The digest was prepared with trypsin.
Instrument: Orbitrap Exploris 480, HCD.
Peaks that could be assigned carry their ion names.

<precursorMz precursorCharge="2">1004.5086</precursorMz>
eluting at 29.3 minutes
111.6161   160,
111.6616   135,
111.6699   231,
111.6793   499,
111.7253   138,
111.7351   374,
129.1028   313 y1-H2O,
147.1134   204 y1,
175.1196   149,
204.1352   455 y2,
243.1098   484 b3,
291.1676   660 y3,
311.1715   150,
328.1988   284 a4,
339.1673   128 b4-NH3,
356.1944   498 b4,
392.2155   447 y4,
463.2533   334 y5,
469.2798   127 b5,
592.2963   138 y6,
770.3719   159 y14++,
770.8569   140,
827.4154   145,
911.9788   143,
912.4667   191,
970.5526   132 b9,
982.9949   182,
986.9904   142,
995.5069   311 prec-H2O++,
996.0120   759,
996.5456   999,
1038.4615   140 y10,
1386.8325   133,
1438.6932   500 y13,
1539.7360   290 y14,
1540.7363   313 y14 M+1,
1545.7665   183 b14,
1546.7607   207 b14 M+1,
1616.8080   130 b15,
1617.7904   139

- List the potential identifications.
  ANGLITPFRPMSMEATSGK
ID confidence: 99%
Lower-ranked matches: -